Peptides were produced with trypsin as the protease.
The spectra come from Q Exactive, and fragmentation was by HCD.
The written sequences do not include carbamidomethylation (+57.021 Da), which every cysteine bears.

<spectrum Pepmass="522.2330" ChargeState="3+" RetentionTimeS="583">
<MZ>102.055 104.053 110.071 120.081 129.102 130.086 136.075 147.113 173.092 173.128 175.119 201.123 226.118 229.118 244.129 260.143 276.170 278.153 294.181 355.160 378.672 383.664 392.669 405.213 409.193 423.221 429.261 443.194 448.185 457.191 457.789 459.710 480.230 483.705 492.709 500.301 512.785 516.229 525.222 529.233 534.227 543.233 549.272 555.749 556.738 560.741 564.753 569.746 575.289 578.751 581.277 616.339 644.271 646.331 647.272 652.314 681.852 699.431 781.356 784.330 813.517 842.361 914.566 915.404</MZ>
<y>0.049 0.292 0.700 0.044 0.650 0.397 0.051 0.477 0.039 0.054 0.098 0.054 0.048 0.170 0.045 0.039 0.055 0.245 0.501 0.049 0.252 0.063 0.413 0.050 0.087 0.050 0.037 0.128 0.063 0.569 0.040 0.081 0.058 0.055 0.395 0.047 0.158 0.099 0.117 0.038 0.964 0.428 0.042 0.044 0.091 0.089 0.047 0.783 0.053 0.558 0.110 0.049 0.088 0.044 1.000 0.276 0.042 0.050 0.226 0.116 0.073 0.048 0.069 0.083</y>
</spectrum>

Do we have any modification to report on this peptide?
None to report.

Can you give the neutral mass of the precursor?
1563.677 Da = 3 × (m/z − 1.00728).

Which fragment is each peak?
147.113 = y1 +K | 278.153 = y2 +M | 409.193 = y3 +M | 480.230 = y4 +A | 581.277 = y5 +T | 652.314 = y6 +A | 781.356 = y7 +E | 459.710 = y8 2+ +H | 560.741 = y10 2+ +SD | 647.272 = b6 | 784.330 = b7 +H | 392.669 = b7 2+ | 457.191 = b8 2+ +E | 492.709 = b9 2+ +A | 543.233 = b10 2+ +T | 578.751 = b11 2+ +A | 644.271 = b12 2+ +M | 129.102 = y1-H2O | 130.086 = y1-NH3 | 260.143 = y2-H2O | 383.664 = b7-H2O 2+ | 448.185 = b8-H2O 2+ | 483.705 = b9-H2O 2+ | 534.227 = b10-H2O 2+ | 569.746 = b11-H2O 2+ | 516.229 = prec-H2O 3+ | 173.092 = internal AT | 226.118 = internal ATA-H2O | 244.129 = internal ATA | 102.055 = imm(E) | 104.053 = imm(M) | 110.071 = imm(H)

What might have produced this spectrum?
* NRSSSDHEATAMMK (99%)